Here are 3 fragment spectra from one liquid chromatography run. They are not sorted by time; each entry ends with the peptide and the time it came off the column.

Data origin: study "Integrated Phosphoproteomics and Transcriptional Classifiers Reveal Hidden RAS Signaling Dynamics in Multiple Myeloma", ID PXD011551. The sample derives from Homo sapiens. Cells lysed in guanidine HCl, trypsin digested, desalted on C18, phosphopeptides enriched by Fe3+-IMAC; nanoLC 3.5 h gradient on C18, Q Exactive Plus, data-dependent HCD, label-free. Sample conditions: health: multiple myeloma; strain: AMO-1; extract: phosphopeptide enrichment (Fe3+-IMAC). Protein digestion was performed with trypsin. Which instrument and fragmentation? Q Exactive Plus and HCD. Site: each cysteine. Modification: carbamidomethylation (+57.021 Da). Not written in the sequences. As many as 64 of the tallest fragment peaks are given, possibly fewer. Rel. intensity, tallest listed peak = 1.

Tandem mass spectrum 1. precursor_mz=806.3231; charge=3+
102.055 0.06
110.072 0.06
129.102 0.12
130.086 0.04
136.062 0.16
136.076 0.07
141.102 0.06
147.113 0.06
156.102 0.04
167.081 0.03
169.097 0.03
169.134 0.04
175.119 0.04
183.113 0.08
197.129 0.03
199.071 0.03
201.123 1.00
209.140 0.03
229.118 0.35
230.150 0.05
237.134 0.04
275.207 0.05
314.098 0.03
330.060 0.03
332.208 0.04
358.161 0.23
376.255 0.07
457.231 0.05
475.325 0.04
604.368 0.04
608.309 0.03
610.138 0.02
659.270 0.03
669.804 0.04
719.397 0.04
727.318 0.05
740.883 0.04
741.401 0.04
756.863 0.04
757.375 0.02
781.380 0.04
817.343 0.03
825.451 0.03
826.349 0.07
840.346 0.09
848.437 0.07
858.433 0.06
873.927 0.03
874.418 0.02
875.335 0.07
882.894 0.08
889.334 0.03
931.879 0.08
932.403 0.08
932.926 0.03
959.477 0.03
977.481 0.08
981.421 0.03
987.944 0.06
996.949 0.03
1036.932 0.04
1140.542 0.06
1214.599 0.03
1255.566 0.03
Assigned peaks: y1+ (147.113); y2+ (275.207); y3+ (376.255); y4+ (475.325); y5+ (604.368); y6+ (719.397); y7+ (848.437); y8+ (977.481); y9+ (1140.542); y10+ (1255.566); b2+ (229.118); b3+ (358.161); b4+ (457.231); y1-H2O+ (129.102); y1-NH3+ (130.086); y8-H2O+ (959.477); y11-H3PO4++ (669.804); y12-H3PO4++ (727.318); y14-H3PO4++ (875.335); y15-H3PO4++ (931.879); y16-H3PO4++ (981.421); a2+ (201.123); int TK (230.150); Imm-E (102.055); Imm-Y (136.076)
Candidates, best first:
1. DIEVLS[+79.9663]EDT[+79.9663]DYEEDEVTKK: 99%
Recorded at 178.6 min

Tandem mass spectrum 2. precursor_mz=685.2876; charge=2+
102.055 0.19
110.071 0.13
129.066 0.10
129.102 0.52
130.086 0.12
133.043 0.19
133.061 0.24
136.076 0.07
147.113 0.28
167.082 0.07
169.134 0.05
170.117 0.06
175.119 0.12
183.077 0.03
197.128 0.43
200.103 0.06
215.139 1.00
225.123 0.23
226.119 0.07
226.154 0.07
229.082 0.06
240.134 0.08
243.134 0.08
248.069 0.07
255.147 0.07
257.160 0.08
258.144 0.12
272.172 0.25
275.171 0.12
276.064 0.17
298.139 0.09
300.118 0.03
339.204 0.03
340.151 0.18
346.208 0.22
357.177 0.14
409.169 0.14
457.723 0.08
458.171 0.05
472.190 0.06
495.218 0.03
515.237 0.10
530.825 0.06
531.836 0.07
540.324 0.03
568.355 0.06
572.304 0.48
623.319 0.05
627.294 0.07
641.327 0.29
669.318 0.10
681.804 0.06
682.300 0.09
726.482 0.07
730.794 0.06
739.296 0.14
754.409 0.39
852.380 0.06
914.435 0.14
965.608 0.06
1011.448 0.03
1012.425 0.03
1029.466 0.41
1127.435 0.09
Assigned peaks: y1+ (147.113); y2+ (275.171); y3+ (346.208); y5+ (572.304); y6+ (739.296); y7+ (852.380); y8+ (1012.425); y9+ (1127.435); b2+ (243.134); y1-H2O+ (129.102); y1-NH3+ (130.086); y2-H2O+ (257.160); y2-NH3+ (258.144); y6-H3PO4+ (641.327); y7-H3PO4+ (754.409); y8-H3PO4+ (914.435); y8-H3PO4++ (457.723); y9-H3PO4+ (1029.466); y9-H3PO4++ (515.237); b2-H2O+ (225.123); b3-H2O+ (340.151); a1+ (102.055); a2+ (215.139); int AQ (200.103); int DC-CO (248.069); int DC (276.064); int PEA (298.139); Imm-C(cam) (133.043)
Candidates, best first:
1. EIDCLS[+79.9663]PEAQK: 99%
Recorded at 110.1 min

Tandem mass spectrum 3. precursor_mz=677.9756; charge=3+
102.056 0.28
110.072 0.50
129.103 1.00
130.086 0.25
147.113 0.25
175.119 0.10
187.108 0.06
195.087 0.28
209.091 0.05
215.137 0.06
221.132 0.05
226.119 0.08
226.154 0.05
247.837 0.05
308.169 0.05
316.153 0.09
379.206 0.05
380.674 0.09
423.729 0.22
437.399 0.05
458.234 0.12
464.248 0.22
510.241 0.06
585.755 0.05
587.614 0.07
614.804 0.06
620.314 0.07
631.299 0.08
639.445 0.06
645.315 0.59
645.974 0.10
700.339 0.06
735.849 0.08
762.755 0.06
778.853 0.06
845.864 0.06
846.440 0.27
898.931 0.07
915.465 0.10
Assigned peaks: y1+ (147.113); y4+ (464.248); y7+ (846.440); y7++ (423.729); b2+ (195.087); b3+ (308.169); b4+ (379.206); b6+ (631.299); b6++ (316.153); b7++ (380.674); b9++ (510.241); y1-H2O+ (129.103); y1-NH3+ (130.086); y8-H3PO4+ (915.465); y8-H3PO4++ (458.234); y16-H3PO4++ (898.931); b13-H3PO4++ (735.849); prec-H3PO4+++ (645.315); int PREPGY (700.339); Imm-E (102.056); Imm-H (110.072)
Candidates, best first:
1. HGLAHDEMKS[+79.9663]PREPGYK: 99%
Recorded at 65.6 min